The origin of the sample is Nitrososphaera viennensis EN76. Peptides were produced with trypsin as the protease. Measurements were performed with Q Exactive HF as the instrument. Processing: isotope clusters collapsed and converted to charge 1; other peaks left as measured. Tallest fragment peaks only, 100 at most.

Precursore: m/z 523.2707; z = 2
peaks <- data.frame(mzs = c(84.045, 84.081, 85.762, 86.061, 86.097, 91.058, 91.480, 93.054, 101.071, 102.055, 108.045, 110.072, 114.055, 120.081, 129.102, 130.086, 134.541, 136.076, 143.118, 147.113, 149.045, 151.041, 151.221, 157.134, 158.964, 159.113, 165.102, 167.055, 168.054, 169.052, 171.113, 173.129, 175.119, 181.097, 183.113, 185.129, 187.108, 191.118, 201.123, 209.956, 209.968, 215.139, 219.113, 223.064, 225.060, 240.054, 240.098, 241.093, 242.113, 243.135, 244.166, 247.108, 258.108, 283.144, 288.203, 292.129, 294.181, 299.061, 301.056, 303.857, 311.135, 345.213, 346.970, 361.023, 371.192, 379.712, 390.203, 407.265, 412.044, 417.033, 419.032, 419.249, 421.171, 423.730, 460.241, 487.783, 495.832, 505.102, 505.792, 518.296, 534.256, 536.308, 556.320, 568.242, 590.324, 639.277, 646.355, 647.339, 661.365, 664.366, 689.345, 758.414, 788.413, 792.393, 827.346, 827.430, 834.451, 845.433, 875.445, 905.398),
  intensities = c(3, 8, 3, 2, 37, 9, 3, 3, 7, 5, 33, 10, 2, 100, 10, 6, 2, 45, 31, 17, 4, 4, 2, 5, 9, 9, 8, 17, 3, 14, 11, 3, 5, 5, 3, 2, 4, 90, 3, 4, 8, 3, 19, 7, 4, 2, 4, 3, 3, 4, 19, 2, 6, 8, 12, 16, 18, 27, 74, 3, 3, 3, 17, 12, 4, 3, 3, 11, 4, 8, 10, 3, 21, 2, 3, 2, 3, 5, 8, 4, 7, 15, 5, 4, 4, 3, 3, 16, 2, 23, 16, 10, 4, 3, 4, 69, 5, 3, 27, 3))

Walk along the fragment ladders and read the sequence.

Taking the precursor at m/z 523.2707 with its charge of 2+, we get a neutral mass of 1044.527 Da.

From the C-terminus, the y series, with water plus one proton (19.018) as its origin:
y1 147.113: +128.095 = K
y2 294.181: +147.068 = F
y3 407.265: +113.084 = L/I
y4 536.308: +129.043 = E
y5 664.366: +128.058 = Q
y6 827.430: +163.064 = Y
Step from the final y ion to the whole peptide (MH+): 218.10 = a gap that may be A + F (this step gives no order)

b ladder as read from the N-terminus, with a proton (1.007) as the base:
b2 219.113: +218.106 = a gap that may be A + F (this step gives no order)
b 639.277: +420.164 = a gap, not read here
From the final b ion to the full peptide (MH+, water subtracted): 388.25 = a gap, not read here

Partial sequence: [218.106]YQELFK. Read L as L or I.

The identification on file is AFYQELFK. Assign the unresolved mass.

AF accounts for the 218.106 gap (calc. 218.106).
The whole peptide comes to 1044.528 Da, against 1044.527 measured.

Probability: 99%
Assigned peaks: 120.08 imm F; 191.12 a(2); 827.43 y(6); 136.08 imm Y; 86.10 imm L/I; 664.37 y(5); 421.17 internal-YQE; 219.11 b(2); 294.18 y(2); 147.11 y(1); 647.34 y(5)-NH3; 292.13 internal-YQ; 536.31 y(4); 407.27 y(3); 129.10 y(1)-H2O; 84.08 imm K-NH3; 101.07 imm Q; 534.26 internal-YQEL; 130.09 y(1)-NH3; 258.11 internal-QE; 102.06 imm E; 371.19 internal-QEL; 518.30 y(4)-H2O; 243.14 internal-EL; 568.24 internal-FYQE; 240.10 internal-QE-H2O; 646.36 y(5)-H2O; 84.05 imm E-H2O; 390.20 internal-ELF; 215.14 internal-EL-CO; 639.28 b(5)